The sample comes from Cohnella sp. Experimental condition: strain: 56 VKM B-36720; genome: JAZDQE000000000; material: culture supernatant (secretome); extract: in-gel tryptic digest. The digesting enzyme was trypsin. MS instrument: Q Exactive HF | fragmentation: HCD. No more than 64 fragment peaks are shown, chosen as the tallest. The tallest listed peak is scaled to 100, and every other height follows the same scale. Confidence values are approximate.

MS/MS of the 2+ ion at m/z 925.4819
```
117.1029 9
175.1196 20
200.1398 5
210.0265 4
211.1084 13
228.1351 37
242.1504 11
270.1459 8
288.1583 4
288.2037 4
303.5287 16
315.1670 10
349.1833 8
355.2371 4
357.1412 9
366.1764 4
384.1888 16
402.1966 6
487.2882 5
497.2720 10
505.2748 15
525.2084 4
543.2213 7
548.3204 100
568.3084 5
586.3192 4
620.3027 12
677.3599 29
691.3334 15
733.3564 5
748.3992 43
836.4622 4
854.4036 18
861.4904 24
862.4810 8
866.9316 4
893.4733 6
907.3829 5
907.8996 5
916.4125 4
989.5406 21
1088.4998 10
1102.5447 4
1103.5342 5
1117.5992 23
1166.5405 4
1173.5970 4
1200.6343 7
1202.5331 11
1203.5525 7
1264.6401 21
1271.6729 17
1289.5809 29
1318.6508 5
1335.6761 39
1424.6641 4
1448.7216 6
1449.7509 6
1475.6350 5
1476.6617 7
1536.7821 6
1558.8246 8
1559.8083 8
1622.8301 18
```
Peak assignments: {"y1": 175.1196, "y2": 288.2037, "y4": 548.3204, "y5": 677.3599, "y6": 748.3992, "y7": 861.4904, "y8": 989.5406, "y9": 1117.5992, "y10": 1264.6401, "y11": 1335.6761, "y14": 1622.8301, "b2": 228.1351, "b3": 315.1670, "b4": 402.1966, "b6": 586.3192, "b7": 733.3564, "b11": 1173.5970, "y10-CH4SO": 1200.6343, "y11-CH4SO": 1271.6729, "y11-NH3": 1318.6508, "y14-CH4SO": 1558.8246, "y15-H2O 2+": 866.9316, "b2-NH3": 211.1084, "b4-H2O": 384.1888, "b5-H2O": 497.2720, "b6-H2O": 568.3084, "a2": 200.1398, "internal-QI": 242.1504, "internal-SSI-H2O": 270.1459, "internal-SSI": 288.1583}
Sequence: VQSSIAM(ox)QQIAEPYIR
Match confidence: 0.99
Mods: oxidation on M7
Monoisotopic mass: 1848.9404 Da
Precursor mass error: +4.8 ppm
Explained intensity: 65%
Backbone bonds with an ion: 13 of 15
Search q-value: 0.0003
Source protein: Uridylate kinase (pyrH, A0ABT6TH71)
Residues whose order the peaks leave open: V1-Q2, P13-Y14